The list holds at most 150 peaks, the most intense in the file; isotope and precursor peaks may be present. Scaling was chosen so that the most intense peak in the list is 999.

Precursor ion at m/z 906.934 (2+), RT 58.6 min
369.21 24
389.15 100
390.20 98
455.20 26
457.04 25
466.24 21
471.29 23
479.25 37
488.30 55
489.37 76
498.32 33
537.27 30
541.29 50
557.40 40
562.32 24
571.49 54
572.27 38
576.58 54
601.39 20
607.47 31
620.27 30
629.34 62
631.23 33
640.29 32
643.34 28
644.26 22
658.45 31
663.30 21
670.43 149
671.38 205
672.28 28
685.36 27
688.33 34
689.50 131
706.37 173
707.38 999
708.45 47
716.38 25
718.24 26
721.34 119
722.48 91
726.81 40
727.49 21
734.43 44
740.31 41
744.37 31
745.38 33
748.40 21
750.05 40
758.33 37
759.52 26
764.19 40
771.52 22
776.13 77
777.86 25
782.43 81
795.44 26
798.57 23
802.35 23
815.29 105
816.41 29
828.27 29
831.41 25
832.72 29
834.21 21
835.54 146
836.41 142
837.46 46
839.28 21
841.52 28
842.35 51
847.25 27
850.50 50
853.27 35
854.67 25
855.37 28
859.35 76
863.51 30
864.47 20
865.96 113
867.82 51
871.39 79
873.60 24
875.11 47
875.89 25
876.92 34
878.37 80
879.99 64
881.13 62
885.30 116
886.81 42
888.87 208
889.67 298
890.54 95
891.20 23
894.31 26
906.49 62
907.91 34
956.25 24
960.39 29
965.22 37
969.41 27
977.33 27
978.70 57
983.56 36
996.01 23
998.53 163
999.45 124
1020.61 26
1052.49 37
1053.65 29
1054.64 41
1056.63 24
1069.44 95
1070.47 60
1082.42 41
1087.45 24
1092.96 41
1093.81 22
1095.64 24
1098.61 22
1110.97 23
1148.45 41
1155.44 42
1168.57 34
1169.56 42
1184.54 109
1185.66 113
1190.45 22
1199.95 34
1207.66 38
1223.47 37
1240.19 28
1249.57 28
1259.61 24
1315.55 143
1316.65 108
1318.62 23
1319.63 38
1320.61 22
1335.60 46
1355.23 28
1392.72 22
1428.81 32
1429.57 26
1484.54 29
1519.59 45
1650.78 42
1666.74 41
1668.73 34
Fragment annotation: 479.25 is y5 | 498.32 is b5 | 601.39 is a6 | 629.34 is b6 | 716.38 is a7 | 721.34 is y7 | 744.37 is b7 | 815.29 is b8 | 816.41 is b8 13C | 835.54 is y8 | 960.39 is b9-H2O | 998.53 is y9 | 999.45 is y9 13C | 1052.49 is y10-NH3 | 1053.65 is y10-NH3 13C | 1069.44 is y10 | 1070.47 is y10 13C | 1184.54 is y11 | 1315.55 is y12 | 1316.65 is y12 13C | 1519.59 is b15 | 1666.74 is b16
Likeliest peptide: LAAEIMDAYNNQGGAFK
Probability correct: 99%
Chemical formula: C79H121N21O26S
Calculated monoisotopic mass: 1811.8512 Da
Explained intensity: 18%
Cleavages seen: 9 of 16
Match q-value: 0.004
Residues whose order the peaks leave open: L1-I5, N11-Q12, G13-A15

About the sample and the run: Proteolytic enzyme: trypsin. Note that the data were acquired on LTQ Orbitrap Velos with CID fragmentation. Fragment m/z values are accurate only to about 0.5.